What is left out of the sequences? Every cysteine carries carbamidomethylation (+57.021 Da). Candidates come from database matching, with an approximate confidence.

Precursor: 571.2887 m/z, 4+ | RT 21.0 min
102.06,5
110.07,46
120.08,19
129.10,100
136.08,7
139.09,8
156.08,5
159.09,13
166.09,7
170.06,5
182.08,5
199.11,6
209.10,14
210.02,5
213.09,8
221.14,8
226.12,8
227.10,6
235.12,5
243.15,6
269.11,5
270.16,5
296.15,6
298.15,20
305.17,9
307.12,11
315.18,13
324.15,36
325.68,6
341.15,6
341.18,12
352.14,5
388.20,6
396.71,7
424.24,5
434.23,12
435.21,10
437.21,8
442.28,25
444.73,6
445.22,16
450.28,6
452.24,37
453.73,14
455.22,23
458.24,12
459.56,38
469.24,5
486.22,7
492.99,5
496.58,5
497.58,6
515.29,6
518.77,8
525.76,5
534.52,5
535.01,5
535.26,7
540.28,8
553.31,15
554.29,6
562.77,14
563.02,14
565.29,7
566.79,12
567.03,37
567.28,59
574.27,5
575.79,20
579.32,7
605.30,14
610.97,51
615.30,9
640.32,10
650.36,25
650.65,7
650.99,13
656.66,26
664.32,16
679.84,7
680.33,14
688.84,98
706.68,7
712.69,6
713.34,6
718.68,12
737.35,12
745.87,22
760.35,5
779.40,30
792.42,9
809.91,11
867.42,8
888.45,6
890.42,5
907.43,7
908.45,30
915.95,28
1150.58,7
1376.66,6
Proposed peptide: KWHPDKNPENKEEAERKF (high)
Monoisotopic mass: 2281.1240 Da
Mass error: +0.8 ppm
Explained intensity: 69%
Cleavages seen: 16 of 17
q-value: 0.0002
Observed mass: 2281.126 Da
Fragment matches: y11(2+) at 688.84, y9-NH3(2+) at 567.28, y15(3+) at 610.97, H immonium at 110.07, y11(3+) at 459.56, p-NH3(4+) at 567.03, b3 at 452.24, b5-NH3(2+) at 324.15, y6 at 779.40, y7 at 908.45, y15(2+) at 915.95, y16(3+) at 656.66, y5 at 650.36, internal PDKN at 455.22, y12(2+) at 745.87, b2-NH3 at 298.15, y9(2+) at 575.79, F immonium at 120.08, b7-NH3(2+) at 445.22, b5 at 664.32, b7(2+) at 453.73, y11-NH3(2+) at 680.33, b2 at 315.18, W immonium at 159.09, y17(3+) at 718.68, y12-NH3(2+) at 737.35, b9(2+) at 566.79, b3-H2O at 434.23, internal PDK at 341.18, y13(2+) at 809.91, y10(2+) at 640.32, b3-NH3 at 435.21, b6 at 792.42, y14(2+) at 867.42, y13(3+) at 540.28, y8(2+) at 518.77, internal PD at 213.09, y15-NH3(2+) at 907.43, y4 at 579.32, y1 at 166.09, y9 at 1150.58, y11-H2O(2+) at 679.84, b6(2+) at 396.71, y5(2+) at 325.68, y3 at 450.28, b7-H2O(2+) at 444.73, b6-NH3(2+) at 388.20, internal PE at 227.10, internal NPE at 341.15, internal PE-CO at 199.11, internal KN at 243.15, y12(3+) at 497.58, b7-H2O at 888.45, internal HP at 235.12, internal KNPE at 469.24, E immonium at 102.06, a3 at 424.24

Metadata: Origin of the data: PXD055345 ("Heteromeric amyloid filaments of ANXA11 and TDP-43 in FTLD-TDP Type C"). The sample analysed here came from Homo sapiens. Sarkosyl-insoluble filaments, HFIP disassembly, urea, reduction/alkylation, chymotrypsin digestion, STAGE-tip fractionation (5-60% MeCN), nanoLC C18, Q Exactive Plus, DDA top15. Cleaved with chymotrypsin. Spectra were acquired by HCD fragmentation; the instrument was Q Exactive Plus.